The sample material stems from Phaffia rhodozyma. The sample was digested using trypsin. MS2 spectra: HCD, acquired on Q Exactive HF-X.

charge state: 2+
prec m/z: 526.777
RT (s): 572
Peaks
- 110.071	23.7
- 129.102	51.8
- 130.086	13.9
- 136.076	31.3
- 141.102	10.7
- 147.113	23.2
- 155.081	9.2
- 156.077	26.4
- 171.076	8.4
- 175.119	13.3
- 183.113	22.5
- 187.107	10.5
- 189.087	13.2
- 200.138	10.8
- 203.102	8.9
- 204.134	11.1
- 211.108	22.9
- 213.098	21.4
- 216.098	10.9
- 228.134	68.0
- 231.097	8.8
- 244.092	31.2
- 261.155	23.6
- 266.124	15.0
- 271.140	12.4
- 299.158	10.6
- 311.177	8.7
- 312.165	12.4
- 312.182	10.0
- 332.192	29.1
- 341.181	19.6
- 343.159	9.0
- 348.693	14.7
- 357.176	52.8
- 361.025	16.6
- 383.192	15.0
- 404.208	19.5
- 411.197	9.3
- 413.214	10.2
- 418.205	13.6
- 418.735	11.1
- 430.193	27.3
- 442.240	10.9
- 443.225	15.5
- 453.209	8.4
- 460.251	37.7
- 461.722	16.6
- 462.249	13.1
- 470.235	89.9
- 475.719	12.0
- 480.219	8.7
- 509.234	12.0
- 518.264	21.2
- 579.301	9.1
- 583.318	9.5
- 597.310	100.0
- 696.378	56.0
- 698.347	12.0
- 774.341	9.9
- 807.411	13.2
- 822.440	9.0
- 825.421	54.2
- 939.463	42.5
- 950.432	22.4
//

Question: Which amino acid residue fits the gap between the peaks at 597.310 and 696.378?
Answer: The residue mass of valine (V) is 99.068, which matches the gap of 99.068.

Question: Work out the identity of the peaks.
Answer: 147.113 [y1+], 204.134 [y2+], 261.155 [y3+], 332.192 [y4+], 460.251 [y5+], 597.310 [y6+], 299.158 [y6++], 696.378 [y7+], 348.693 [y7++], 825.421 [y8+], 413.214 [y8++], 939.463 [y9+], 470.235 [y9++], 228.134 [b2+], 357.176 [b3+], 129.102 [y1-H2O+], 130.086 [y1-NH3+], 187.107 [y2-NH3+], 443.225 [y5-NH3+], 807.411 [y8-H2O+], 404.208 [y8-H2O++], 461.722 [y9-NH3++], 211.108 [b2-NH3+], 200.138 [a2+], 518.264 [precursor-NH3++], 216.098 [NE-CO internal], 244.092 [NE internal], 266.124 [HQ internal], 343.159 [NEV internal], 480.219 [NEVH internal], 110.071 [imm(H)]

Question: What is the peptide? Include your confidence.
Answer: INEVHQAGGK
Reliability: confident

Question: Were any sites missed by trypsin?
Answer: No missed cleavages.

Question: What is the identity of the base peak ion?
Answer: m/z 597.310, ion y6+, the last 6 residues (HQAGGK), charge 1+.

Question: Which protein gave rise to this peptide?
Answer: Saccharopine dehydrogenase (A0A0F7SZ29), residues 448 to 457.

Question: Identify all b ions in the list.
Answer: b2 and b3.